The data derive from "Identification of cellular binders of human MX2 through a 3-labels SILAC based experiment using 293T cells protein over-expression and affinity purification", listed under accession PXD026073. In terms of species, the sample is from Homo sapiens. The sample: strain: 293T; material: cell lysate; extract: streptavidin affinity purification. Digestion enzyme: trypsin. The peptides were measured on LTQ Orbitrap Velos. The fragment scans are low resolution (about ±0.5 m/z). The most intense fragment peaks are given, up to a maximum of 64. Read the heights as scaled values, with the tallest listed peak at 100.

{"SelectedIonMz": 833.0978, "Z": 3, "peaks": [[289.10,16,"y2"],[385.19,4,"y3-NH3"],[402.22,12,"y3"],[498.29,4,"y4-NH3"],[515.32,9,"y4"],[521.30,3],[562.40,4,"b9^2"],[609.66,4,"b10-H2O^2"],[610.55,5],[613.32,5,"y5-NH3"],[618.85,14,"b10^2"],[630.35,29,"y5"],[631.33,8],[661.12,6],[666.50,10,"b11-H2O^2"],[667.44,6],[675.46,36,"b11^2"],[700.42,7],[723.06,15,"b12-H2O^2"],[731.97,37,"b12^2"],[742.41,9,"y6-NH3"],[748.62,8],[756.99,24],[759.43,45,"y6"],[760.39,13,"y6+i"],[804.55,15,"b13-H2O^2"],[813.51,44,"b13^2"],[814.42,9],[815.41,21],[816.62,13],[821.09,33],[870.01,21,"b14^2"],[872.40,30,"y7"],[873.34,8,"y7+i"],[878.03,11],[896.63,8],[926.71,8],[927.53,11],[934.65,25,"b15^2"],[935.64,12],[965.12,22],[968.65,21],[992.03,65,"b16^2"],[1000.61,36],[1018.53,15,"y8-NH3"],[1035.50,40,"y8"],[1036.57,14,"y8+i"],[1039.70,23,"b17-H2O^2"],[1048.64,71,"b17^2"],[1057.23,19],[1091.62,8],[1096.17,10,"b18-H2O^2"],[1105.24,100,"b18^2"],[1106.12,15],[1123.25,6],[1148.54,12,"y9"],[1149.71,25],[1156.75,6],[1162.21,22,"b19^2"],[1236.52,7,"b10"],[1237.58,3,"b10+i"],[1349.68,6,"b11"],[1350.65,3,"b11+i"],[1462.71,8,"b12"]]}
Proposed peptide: EHDLQEEELLLLYIEDLLNR (confidence 99%)
Mods: none | Elemental formula: C111H177N27O38 | Precursor error: -1.3 ppm | Matched intensity: 70% | Bond coverage: 11 of 19 | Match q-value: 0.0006 | Source protein: Kinetochore-associated protein 1 (KNTC1, P50748) | Location: 747-766 | Protein's organism: Homo sapiens | Order taken from the database: E1-L9